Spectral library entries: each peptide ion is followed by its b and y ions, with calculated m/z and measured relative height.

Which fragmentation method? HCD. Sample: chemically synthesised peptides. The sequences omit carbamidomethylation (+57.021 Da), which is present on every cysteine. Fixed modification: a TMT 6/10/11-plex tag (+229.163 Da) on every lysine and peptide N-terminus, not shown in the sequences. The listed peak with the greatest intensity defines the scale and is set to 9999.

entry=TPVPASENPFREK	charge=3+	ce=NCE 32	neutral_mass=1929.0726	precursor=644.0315
331.218,6899 = b(1)
376.276,1200 = y(1)
453.274,500 = y(5)^2
505.318,900 = y(2)
510.295,5898 = y(6)^2
527.339,2500 = b(3)
618.333,200 = y(8)^2
695.429,500 = b(5)
702.378,4699 = y(10)^2
713.388,300 = b(11)^2
751.912,300 = y(11)^2
777.909,300 = b(12)^2
782.461,400 = b(6)
800.438,9999 = y(12)^2
911.504,1100 = b(7)
1025.547,400 = b(8)

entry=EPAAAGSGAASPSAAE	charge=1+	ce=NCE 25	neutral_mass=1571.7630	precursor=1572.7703
359.213,1999 = b(1)
456.266,200 = b(2)
474.219,1100 = y(5)
527.303,800 = b(3)
561.251,400 = y(6)
598.340,1999 = b(4)
632.289,100 = y(7)
669.377,3200 = b(5)
726.398,1200 = b(6)
760.347,200 = y(9)
813.430,2199 = b(7)
847.379,200 = y(10)
870.452,1100 = b(8)
904.401,600 = y(11)
941.489,2900 = b(9)
975.438,400 = y(12)
1012.526,5000 = b(10)
1046.475,400 = y(13)
1099.558,9999 = b(11)
1214.565,4899 = y(15)
1283.643,700 = b(13)
1354.680,1600 = b(14)
1425.717,2099 = b(15)

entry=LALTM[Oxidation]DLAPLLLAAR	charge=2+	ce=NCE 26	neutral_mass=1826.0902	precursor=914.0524
175.119,2273 = y(1)
246.156,454 = y(2)
317.193,1363 = y(3)
343.254,7270 = b(1)
414.291,5908 = b(2)
430.277,909 = y(4)
527.375,7729 = b(3)
543.361,454 = y(5)
628.423,3181 = b(4)
753.498,4545 = y(7)
775.459,1363 = b(5)
824.535,2727 = y(8)
890.485,7270 = b(6)
937.619,9999 = y(9)
1003.570,1817 = b(7)
1052.646,1817 = y(10)
1074.607,5000 = b(8)
1199.682,1817 = y(11)
1284.744,909 = b(10)
1300.729,4091 = y(12)
1397.828,909 = b(11)
1413.813,2727 = y(13)
1484.850,4545 = y(14)
1510.912,909 = b(12)

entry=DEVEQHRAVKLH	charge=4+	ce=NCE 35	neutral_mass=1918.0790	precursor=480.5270
156.077,9999 = y(1)
269.161,823 = y(2)
345.197,1999 = b(1)
363.900,235 = y(7)^3
398.874,118 = b(8)^3
406.586,235 = y(8)^3
431.896,118 = b(9)^3
449.600,118 = y(9)^3
474.240,3059 = b(2)
476.816,706 = y(6)^2
482.623,235 = y(10)^3
525.637,235 = y(11)^3
545.346,2118 = y(7)^2
550.982,5175 = b(10)^3
562.288,353 = b(7)^2
573.308,1647 = b(3)
588.677,8471 = b(11)^3
597.807,235 = b(8)^2
609.375,1529 = y(8)^2
626.419,118 = y(3)
647.341,118 = b(9)^2
673.896,941 = y(9)^2
702.351,1059 = b(4)
723.431,235 = y(10)^2
830.409,353 = b(5)

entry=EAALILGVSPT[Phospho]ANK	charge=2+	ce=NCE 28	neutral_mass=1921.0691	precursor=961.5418
359.213,1000 = b(1)
376.276,9999 = y(1)
430.250,1600 = b(2)
490.319,1999 = y(2)
501.287,3100 = b(3)
561.356,5200 = y(3)
614.371,6401 = b(4)
727.455,9198 = b(5)
839.423,1300 = y(5)
840.539,7099 = b(6)
897.561,3701 = b(7)
926.455,2500 = y(6)
996.629,7099 = b(8)
1082.544,2400 = y(8)
1083.661,4099 = b(9)
1195.629,1500 = y(9)
1308.713,1200 = y(10)

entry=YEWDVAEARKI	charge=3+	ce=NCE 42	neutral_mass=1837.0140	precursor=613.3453
132.102,200 = y(1)
323.234,300 = y(3)^2
358.753,6601 = y(4)^2
393.234,2700 = b(1)
423.274,300 = y(5)^2
458.793,400 = y(6)^2
489.360,3401 = y(2)
508.327,5297 = y(7)^2
522.276,5297 = b(2)
565.840,400 = y(8)^2
658.880,500 = y(9)^2
675.338,200 = b(9)^2
708.355,1400 = b(3)
716.498,600 = y(4)
723.401,600 = y(10)^2
823.382,9999 = b(4)
845.541,400 = y(5)
916.578,800 = y(6)
922.451,1600 = b(5)
993.488,1100 = b(6)
1015.646,500 = y(7)
1122.531,700 = b(7)
1130.673,600 = y(8)
1193.568,300 = b(8)
1316.752,300 = y(9)